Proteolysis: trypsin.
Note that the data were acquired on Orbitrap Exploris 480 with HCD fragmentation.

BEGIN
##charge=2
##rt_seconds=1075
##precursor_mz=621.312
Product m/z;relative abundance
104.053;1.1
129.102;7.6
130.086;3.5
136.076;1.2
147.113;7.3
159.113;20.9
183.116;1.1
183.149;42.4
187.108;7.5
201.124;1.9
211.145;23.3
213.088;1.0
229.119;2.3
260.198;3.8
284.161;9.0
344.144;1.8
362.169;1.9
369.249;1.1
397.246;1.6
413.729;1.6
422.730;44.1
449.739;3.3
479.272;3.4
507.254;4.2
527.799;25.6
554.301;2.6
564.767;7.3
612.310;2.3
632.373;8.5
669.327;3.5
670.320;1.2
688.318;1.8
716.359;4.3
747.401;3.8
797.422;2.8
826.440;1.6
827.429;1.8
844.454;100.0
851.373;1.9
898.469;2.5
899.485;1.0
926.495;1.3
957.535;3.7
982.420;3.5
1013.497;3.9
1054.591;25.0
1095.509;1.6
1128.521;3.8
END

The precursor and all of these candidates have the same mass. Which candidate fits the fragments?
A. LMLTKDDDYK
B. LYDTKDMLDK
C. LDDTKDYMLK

Select C (LDDTKDYMLK). Series b and y, matched ions: 4 for A, 4 for B and 17 for C.

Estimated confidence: secure, 99%
Ion assignments:
ion	m/z
y1	147.11
y2	260.20
y4	554.30
y5	669.33
y6	797.42
y7	898.47
y7²⁺	449.74
y8	1013.50
y8²⁺	507.25
y9	1128.52
y9²⁺	564.77
b2	229.12
b3	344.14
b6	688.32
b7	851.37
b8	982.42
b9	1095.51
y1-H2O	129.10
y1-NH3	130.09
a2	201.12
imm M	104.05
imm Y	136.08